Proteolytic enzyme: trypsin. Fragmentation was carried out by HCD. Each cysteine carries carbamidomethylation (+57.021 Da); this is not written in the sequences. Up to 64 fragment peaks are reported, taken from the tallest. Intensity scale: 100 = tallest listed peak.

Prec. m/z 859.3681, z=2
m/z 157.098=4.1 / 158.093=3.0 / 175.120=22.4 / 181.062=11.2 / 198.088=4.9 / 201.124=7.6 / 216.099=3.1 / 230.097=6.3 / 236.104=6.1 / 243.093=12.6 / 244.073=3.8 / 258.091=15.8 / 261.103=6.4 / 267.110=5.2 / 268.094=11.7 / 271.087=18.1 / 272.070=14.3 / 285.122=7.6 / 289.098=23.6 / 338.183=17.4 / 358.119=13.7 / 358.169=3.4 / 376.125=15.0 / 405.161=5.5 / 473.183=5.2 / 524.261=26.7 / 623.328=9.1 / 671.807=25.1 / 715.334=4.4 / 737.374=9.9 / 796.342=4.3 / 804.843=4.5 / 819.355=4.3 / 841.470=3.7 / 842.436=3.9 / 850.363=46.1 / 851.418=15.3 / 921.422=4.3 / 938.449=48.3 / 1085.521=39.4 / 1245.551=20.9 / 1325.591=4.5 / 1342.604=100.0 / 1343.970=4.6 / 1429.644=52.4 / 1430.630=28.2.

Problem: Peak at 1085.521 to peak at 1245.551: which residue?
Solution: The match is cysteine (C) with carbamidomethylation: gap 160.030, residue mass 160.031.

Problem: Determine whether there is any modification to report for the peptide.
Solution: The answer is no.

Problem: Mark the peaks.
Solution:
158.093	y1-NH3
175.120	y1
230.097	internal-PC-CO
258.091	internal-PC
261.103	a2
271.087	b2-H2O
272.070	b2-NH3
289.098	b2
338.183	y2
358.119	b3-H2O
376.125	b3
405.161	internal-PCF
473.183	b4
524.261	y3
623.328	y4
671.807	y10^2
737.374	y5
850.363	parent-H2O^2
851.418	y6
921.422	y7-NH3
938.449	y7
1085.521	y8
1245.551	y9
1342.604	y10
1429.644	y11

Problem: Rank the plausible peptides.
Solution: QCSPCFSNNVWYR [near certain, 99%]

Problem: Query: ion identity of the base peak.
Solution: m/z 1342.604 represents y10, namely the last 10 residues (PCFSNNVWYR), charge 1+.

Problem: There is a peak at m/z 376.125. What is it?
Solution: The peak at m/z 376.125 comes from b3, that is, the first 3 residues (QCS), charge 1+.